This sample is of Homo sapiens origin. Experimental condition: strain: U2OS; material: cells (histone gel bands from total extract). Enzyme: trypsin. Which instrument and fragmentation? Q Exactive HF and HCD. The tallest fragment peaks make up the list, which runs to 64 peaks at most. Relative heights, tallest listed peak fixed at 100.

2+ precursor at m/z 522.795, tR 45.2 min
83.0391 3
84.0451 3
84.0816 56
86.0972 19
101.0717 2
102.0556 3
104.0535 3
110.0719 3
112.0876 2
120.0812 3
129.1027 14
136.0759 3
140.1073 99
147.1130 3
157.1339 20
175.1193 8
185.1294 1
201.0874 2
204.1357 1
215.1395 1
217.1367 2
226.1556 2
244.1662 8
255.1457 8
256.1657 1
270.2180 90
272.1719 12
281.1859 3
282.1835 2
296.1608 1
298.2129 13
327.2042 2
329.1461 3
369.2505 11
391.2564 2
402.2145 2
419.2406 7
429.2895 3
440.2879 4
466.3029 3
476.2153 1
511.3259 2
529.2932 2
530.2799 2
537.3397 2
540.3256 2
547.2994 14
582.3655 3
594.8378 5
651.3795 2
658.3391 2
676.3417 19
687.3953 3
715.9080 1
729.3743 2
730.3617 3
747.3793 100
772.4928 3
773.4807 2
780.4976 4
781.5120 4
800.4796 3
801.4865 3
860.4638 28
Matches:
- K[Propionyl]LAEQFPR, probability 85%
Molecular formula: C48H77N13O13
Explained intensity: 59%
Cleavages seen: 7 of 7
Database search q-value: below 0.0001
Observed mass: 1043.575 Da
Peak identities:
83.0391 3 n/a
84.0451 3 imm. E-18
84.0816 56 n/a
86.0972 19 imm. L/I
101.0717 2 imm. Q
102.0556 3 imm. E
104.0535 3 n/a
110.0719 3 n/a
112.0876 2 imm. R-17
120.0812 3 imm. F
129.1027 14 n/a
136.0759 3 n/a
140.1073 99 n/a
147.1130 3 n/a
157.1339 20 a_1
175.1193 8 y_1
185.1294 1 int(LA)
201.0874 2 int(AE)
204.1357 1 n/a
215.1395 1 n/a
217.1367 2 n/a
226.1556 2 n/a
244.1662 8 n/a
255.1457 8 y_2-17
256.1657 1 n/a
270.2180 90 a_2
272.1719 12 y_2
281.1859 3 b_2-17
282.1835 2 n/a
296.1608 1 n/a
298.2129 13 b_2
327.2042 2 n/a
329.1461 3 int(AEQ)
369.2505 11 b_3
391.2564 2 n/a
402.2145 2 y_3-17
419.2406 7 y_3
429.2895 3 n/a
440.2879 4 n/a
466.3029 3 n/a
476.2153 1 int(AEQF)
511.3259 2 n/a
529.2932 2 n/a
530.2799 2 n/a
537.3397 2 n/a
540.3256 2 n/a
547.2994 14 y_4
582.3655 3 n/a
594.8378 5 n/a
651.3795 2 n/a
658.3391 2 n/a
676.3417 19 y_5
687.3953 3 n/a
715.9080 1 n/a
729.3743 2 y_6-18
730.3617 3 n/a
747.3793 100 y_6
772.4928 3 n/a
773.4807 2 n/a
780.4976 4 n/a
781.5120 4 n/a
800.4796 3 n/a
801.4865 3 n/a
860.4638 28 y_7